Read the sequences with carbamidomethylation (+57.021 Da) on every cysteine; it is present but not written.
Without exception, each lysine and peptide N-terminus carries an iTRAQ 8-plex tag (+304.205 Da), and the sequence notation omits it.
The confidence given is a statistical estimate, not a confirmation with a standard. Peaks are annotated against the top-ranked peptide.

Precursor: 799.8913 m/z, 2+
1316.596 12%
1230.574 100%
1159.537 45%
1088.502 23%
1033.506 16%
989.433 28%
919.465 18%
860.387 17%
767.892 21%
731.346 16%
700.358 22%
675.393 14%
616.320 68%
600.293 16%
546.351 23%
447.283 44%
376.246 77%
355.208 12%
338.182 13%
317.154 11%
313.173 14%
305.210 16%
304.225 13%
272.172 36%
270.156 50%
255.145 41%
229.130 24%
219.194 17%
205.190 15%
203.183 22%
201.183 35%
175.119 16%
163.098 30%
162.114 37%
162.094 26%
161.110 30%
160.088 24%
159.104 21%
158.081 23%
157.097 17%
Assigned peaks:
175.119	y1 +R
272.172	y2 +P
376.246	b1 +A
447.283	b2 +A
546.351	b3 +V
675.393	b4 +E
919.465	b6 +ED
1033.506	b7 +N
255.145	y2-NH3
355.208	y3-CH4SO
616.320	y5-CH4SO
731.346	y6-CH4SO
860.387	y7-CH4SO
989.433	y8-CH4SO
1088.502	y9-CH4SO
1159.537	y10-CH4SO
767.892	precursor-CH4SO++
305.210	intact tag
Best match: AAVEEDNFM[Oxidation]PR
Match probability: 0.99
Formula: C61[13C]7H107N18[15N]O23S; Precursor mass error: -2.0 ppm; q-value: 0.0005; Observed mass: 1597.768 Da

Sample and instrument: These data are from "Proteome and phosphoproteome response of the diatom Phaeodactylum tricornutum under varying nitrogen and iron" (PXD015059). Taxon: Phaeodactylum tricornutum. Sample details: material: cells. Proteolytic enzyme: trypsin. Instrument = LTQ Orbitrap Velos.